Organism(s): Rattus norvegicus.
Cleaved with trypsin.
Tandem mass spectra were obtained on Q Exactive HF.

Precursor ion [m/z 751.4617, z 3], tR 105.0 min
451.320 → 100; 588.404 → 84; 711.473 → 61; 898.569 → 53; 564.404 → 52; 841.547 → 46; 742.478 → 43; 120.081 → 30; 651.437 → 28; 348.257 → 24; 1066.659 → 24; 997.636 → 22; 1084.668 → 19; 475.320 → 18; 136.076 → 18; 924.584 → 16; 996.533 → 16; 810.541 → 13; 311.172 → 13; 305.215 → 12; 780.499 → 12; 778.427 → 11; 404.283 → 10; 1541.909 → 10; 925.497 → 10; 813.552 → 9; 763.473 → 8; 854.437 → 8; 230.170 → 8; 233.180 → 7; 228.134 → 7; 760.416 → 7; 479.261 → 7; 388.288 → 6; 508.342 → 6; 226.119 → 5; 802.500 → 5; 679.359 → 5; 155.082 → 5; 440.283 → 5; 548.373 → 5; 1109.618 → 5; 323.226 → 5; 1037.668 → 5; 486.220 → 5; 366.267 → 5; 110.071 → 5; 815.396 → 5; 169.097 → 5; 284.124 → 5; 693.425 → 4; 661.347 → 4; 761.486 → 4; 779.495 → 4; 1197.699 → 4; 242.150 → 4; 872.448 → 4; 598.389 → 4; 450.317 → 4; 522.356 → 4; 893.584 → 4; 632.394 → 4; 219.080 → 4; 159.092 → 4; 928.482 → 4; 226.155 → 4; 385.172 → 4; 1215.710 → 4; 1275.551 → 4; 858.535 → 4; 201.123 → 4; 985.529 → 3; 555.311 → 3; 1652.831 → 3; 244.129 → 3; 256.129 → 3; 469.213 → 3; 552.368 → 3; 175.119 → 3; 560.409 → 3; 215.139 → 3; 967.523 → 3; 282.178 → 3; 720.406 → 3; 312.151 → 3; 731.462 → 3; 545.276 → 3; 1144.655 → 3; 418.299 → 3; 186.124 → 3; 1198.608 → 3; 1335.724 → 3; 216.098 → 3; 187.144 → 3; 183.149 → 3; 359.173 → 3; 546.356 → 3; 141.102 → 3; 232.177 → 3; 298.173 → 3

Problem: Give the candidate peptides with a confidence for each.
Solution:
  [TMTpro]-VALPGVGVSMLNVFLK[TMTpro]: 0.99

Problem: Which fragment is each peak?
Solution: 120.081 [immonium F]; 155.082 [PG internal]; 219.080 [SM internal]; 226.119 [GVS-H2O internal]; 228.134 [LN internal]; 244.129 [GVS internal]; 305.215 [whole tag]; 311.172 [PGVG internal]; 359.173 [MLN internal]; 404.283 [b1]; 451.320 [y1]; 475.320 [b2]; 560.409 [a3]; 564.404 [y2]; 588.404 [b3]; 711.473 [y3]; 742.478 [b5]; 810.541 [y4]; 813.552 [a6]; 841.547 [b6]; 898.569 [b7]; 924.584 [y5]; 997.636 [b8]; 1037.668 [y6]; 1066.659 [b9-H2O]; 1084.668 [b9]; 1197.699 [b10-H2O]; 1215.710 [b10]; 1541.909 [b13]

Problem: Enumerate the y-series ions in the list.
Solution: y1, y2, y3, y4, y5 and y6.